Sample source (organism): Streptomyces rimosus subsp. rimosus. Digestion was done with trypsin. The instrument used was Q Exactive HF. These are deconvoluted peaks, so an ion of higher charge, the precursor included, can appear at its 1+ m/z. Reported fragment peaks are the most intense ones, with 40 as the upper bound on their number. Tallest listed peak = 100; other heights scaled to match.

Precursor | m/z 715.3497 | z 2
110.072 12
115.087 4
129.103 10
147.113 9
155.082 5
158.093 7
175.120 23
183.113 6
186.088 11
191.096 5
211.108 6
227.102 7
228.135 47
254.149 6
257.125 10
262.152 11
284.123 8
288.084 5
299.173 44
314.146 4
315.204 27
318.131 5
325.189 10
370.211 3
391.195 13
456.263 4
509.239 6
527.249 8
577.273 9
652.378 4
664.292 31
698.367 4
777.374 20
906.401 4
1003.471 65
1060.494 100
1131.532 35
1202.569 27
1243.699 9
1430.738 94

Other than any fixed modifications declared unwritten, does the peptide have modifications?
Modifications to report: none.

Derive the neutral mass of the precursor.
M = (m/z − 1.00728) × 2 = 1428.685 Da.

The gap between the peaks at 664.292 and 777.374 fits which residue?
A difference of 113.082 is observed; it matches leucine or isoleucine (L/I), residue mass 113.084.

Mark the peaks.
y1+ = 175.120 | y2+ = 262.152 | y3+ = 391.195 | y6+ = 664.292 | y7+ = 777.374 | y9+ = 1003.471 | y10+ = 1060.494 | y11+ = 1131.532 | y12+ = 1202.569 | b2+ = 228.135 | b3+ = 299.173 | b4+ = 370.211 | y1-NH3+ = 158.093 | b2-NH3+ = 211.108 | internal GP = 155.082 | internal NA = 186.088 | internal PE = 227.102 | internal NAA = 257.125 | internal GPE = 284.123 | internal NAAG = 314.146

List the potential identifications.
INAAGPELSADESR (prob. 0.99)

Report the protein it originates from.
Tagatose-6-phosphate kinase (lacC2, A0ABY3Z515), residues 103 to 116.